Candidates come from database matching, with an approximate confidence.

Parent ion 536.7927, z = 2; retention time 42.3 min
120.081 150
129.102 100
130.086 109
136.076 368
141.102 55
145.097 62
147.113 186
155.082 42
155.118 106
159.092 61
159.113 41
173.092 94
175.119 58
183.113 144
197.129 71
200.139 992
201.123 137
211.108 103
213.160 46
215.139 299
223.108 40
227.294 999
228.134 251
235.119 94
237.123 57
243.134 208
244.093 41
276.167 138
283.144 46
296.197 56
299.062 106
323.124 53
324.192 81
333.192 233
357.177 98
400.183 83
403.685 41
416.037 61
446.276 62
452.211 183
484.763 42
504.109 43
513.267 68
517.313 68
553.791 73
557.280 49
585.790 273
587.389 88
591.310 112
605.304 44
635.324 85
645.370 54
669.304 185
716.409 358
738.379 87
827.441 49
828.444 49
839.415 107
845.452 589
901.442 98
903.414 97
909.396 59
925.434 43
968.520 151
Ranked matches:
  NLEAQALWK: confident, 99%
Mods: none
Formula: C49H77N13O14
Calculated monoisotopic mass: 1071.5713 Da
Share of listed intensity explained: 38%
Cleavages seen: 7 of 8
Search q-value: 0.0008
Source protein: Galectin-3-binding protein (LGALS3BP, Q08380)
Protein positions: 179-187
Cleavage: one end was not made by the enzyme
Order taken from the database: N1-L2
Peak labels:
129.102	y_1-H2O
130.086	y_1-NH3
147.113	y_1
159.092	imm W
200.139	a_2
211.108	b_2-NH3
228.134	b_2
333.192	y_2
357.177	b_3
400.183	int. EAQA
446.276	y_3
517.313	y_4
645.370	y_5
716.409	y_6
827.441	y_7-H2O
828.444	y_7-H2O M+1
845.452	y_7

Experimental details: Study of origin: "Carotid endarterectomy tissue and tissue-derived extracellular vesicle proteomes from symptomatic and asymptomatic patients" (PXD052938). Source organism: Homo sapiens. Digestion was done with trypsin. Acquisition details: instrument Orbitrap Exploris 480, fragmentation HCD.